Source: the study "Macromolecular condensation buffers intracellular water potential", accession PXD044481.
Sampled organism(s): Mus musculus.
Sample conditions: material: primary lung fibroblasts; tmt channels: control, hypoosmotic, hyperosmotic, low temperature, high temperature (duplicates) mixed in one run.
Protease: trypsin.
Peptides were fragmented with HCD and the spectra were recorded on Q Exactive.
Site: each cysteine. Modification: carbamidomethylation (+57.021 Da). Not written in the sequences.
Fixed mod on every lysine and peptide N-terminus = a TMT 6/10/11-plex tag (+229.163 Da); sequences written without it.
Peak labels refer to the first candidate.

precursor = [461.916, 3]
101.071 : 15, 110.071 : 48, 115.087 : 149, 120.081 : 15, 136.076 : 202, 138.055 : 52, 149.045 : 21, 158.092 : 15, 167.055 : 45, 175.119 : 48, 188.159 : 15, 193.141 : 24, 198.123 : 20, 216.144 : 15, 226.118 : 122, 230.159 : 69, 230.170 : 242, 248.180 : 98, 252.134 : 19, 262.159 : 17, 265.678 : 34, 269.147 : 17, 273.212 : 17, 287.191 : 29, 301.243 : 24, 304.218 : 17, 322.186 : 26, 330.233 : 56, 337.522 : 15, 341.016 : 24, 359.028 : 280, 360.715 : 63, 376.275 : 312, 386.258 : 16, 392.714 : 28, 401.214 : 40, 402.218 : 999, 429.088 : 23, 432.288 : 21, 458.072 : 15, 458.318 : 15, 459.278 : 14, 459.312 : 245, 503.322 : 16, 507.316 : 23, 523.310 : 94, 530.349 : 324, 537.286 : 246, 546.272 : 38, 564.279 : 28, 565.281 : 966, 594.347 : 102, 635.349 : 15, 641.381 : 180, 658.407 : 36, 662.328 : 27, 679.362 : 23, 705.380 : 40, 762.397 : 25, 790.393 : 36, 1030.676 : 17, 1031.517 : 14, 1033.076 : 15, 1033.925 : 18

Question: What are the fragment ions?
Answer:
- 402.218: b2
- 565.281: b3
- 530.349: y3-64
- 376.275: y1
- 537.286: a3
- 459.312: y2-64
- 230.170: cleaved tag
- 136.076: immonium Y
- 226.118: int. PQ
- 594.347: y3
- 523.310: y2
- 230.159: y2-64^2
- 705.380: y4-17
- 658.407: y4-64
- 790.393: b5
- 287.191: b1
- 662.328: b4
- 762.397: a5
- 198.123: int. PQ-28
- 262.159: y2^2
- 101.071: immonium Q

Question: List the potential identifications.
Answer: GDYPQAM[+15.9949]K - almost certain, 99%

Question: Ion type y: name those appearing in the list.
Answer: y1, y2 and y3.